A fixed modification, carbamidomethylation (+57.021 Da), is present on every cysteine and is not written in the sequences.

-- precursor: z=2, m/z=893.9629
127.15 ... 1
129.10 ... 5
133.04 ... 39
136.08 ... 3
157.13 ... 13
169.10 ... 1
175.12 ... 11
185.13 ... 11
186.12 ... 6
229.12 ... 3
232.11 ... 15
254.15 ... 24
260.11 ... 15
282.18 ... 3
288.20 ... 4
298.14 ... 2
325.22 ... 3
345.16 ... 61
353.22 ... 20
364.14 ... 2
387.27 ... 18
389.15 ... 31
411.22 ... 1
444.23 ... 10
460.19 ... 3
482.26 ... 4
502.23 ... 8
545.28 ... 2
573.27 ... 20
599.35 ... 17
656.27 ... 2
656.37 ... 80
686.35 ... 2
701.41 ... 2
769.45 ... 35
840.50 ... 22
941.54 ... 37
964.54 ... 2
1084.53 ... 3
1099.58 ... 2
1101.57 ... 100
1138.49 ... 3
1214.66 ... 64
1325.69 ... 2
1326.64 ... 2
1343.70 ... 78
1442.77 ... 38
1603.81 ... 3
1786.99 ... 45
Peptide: ALCVEICTALGPDVLR
Confidence: 0.99
PTMs: only the fixed ones
Elemental formula: C76H131N21O24S2
Theoretical neutral mass: 1785.9117 Da
Backbone bonds with an ion: 13 of 15
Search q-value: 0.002
From protein: 4Fe-4S ferredoxin iron-sulfur binding domain protein (NVIE_020610, A0A060HLF0)
Neutral mass: 1785.911 Da
Peptide ends: one end was not made by the enzyme
Assignments: C(cam) immonium (133.04) | a2 (157.13) | y1 (175.12) | b2 (185.13) | int(VE) (229.12) | int(CV-CO) (232.11) | int(CV) (260.11) | y2 (288.20) | b3 (345.16) | y3 (387.27) | int(CVE) (389.15) | b4 (444.23) | int(LCVE) (502.23) | a5 (545.28) | b5 (573.27) | y5 (599.35) | y6 (656.37) | b6 (686.35) | y7 (769.45) | y8 (840.50) | y9 (941.54) | y10-NH3 (1084.53) | y10 (1101.57) | y11 (1214.66) | y12-H2O (1325.69) | y12 (1343.70) | y13 (1442.77)

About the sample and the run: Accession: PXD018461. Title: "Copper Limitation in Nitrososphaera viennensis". Derived from Nitrososphaera viennensis EN76. Conditions of this sample: strain: EN76; material: cells; treatment: copper limitation (TETA chelator); time: 13 days; extract: TRIzol protein extract. The enzyme used for digestion was trypsin. Analysis was carried out on Q Exactive Plus. Note that fragments of known charge are reported as if singly charged.